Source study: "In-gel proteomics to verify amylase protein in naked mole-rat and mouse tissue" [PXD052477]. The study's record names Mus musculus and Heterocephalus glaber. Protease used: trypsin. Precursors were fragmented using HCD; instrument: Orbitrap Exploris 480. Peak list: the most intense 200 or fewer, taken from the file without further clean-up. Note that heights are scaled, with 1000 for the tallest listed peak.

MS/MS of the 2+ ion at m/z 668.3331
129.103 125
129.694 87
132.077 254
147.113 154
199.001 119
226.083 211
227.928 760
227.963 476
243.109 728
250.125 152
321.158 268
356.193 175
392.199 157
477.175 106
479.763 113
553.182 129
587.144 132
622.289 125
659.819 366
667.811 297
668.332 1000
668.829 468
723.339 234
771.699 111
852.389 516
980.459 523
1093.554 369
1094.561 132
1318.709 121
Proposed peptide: NQLKETTEAACK - 99%
Chemical formula: C54H94N16O21S
Backbone bonds with an ion: 9 of 11
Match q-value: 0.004
From protein: Glutathione S-transferase kappa (Gstk1, A0AAX6RII6)
Location: 192-203
Matched peaks: 668.33 precursor++, 243.11 b(2), 980.46 y(9), 852.39 y(8), 668.83 precursor++ isotope, 1093.55 y(10), 659.82 precursor-NH3++, 321.16 y(3), 723.34 y(7), 226.08 b(2)-NH3, 356.19 b(3), 392.20 y(4), 147.11 y(1), 250.13 y(2), 1094.56 y(10) isotope, 622.29 y(6), 129.10 y(1)-H2O